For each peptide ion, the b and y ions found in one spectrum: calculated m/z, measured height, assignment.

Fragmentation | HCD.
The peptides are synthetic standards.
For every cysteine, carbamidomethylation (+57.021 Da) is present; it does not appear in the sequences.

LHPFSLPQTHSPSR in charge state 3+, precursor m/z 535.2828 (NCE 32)
175.119, 6 <y_1>
251.150, 100 <b_2>
292.151, 1 <y_5^2+>
342.675, 1 <y_6^2+>
348.197, 1 <b_6^2+>
348.203, 1 <b_3>
359.204, 9 <y_3>
446.236, 20 <y_4>
455.230, 28 <y_8^2+>
495.271, 1 <b_4>
511.773, 4 <y_9^2+>
555.289, 10 <y_10^2+>
582.303, 1 <b_5>
583.295, 12 <y_5>
628.823, 11 <y_11^2+>
671.849, 1 <b_12^2+>
677.349, 73 <y_12^2+>
684.342, 10 <y_6>
695.388, 3 <b_6>
745.879, 1 <y_13^2+>
812.401, 4 <y_7>
909.454, 73 <y_8>
1022.538, 5 <y_9>
1109.570, 14 <y_10>
1256.638, 2 <y_11>

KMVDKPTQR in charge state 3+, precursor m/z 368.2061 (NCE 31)
175.119, 25 <y_1>
251.143, 17 <y_4^2+>
260.143, 5 <b_2>
303.178, 9 <y_2>
315.190, 11 <y_5^2+>
404.225, 38 <y_3>
422.238, 8 <y_7^2+>
474.238, 6 <b_4>
487.758, 10 <y_8^2+>
501.278, 100 <y_4>
629.373, 28 <y_5>
744.400, 22 <y_6>

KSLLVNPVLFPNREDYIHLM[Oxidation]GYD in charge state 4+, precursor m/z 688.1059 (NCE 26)
134.045, 18 <y_1>
271.189, 3 <b_5^2+>
297.108, 2 <y_2>
328.211, 13 <b_6^2+>
376.737, 24 <b_7^2+>
426.271, 10 <b_8^2+>
442.302, 12 <b_4>
482.813, 3 <b_9^2+>
501.165, 3 <y_4>
541.371, 14 <b_5>
546.912, 2 <y_13^3+>
614.249, 3 <y_5>
655.414, 100 <b_6>
699.003, 12 <y_17^3+>
751.308, 8 <y_6>
752.466, 5 <b_7>
799.431, 4 <b_20^3+>
818.438, 7 <b_21^3+>
819.865, 46 <y_13^2+>
845.430, 3 <y_21^3+>
872.793, 11 <b_22^3+>
893.399, 38 <y_14^2+>
949.941, 100 <y_15^2+>
964.619, 7 <b_9>
999.475, 3 <y_16^2+>
1048.001, 6 <y_17^2+>

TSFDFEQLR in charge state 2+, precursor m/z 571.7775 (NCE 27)
175.119, 12 <y_1>
189.087, 43 <b_2>
288.203, 7 <y_2>
336.155, 2 <b_3>
346.690, 5 <y_5^2+>
416.262, 19 <y_3>
451.182, 10 <b_4>
477.738, 32 <y_7^2+>
521.254, 4 <y_8^2+>
545.304, 36 <y_4>
598.251, 1 <b_5>
692.373, 66 <y_5>
807.400, 100 <y_6>
954.468, 100 <y_7>
1041.500, 15 <y_8>